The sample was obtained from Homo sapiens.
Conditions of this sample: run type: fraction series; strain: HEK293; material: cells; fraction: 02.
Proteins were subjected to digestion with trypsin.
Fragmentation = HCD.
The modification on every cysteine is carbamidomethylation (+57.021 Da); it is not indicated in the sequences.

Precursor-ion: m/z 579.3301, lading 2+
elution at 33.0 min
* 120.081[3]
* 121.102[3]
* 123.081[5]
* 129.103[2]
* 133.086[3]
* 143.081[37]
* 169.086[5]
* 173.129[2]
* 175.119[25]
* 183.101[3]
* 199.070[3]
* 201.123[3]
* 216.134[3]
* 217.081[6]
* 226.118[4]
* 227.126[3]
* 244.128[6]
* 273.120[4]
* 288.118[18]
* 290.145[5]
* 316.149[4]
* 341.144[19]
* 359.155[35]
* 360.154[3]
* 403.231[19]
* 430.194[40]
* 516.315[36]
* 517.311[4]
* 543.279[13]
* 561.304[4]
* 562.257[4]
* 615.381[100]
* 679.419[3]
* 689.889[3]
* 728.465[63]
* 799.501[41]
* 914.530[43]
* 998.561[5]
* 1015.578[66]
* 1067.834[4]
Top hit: (carb)-VTDAIVLLDR
Conf.: firm, 99%
Close rivals: none in contention
Precursor mass error: +0.4 ppm
Backbone bonds with an ion: 9 of 9
Protein: Uridine 5'-monophosphate synthase (UMPS, P11172)
Species: Homo sapiens
Neutral mass: 1156.646 Da
Order not fixed by the main ion series: none
Peak labels: 143.081 [b1], 175.119 [y1], 199.070 [int. TD-H2O], 216.134 [a2], 217.081 [int. TD], 226.118 [b2-H2O], 244.128 [b2], 273.120 [y2-NH3], 288.118 [int. TDA], 290.145 [y2], 341.144 [b3-H2O], 359.155 [b3], 403.231 [y3], 430.194 [b4], 516.315 [y4], 543.279 [b5], 615.381 [y5], 728.465 [y6], 799.501 [y7], 914.530 [y8], 1015.578 [y9]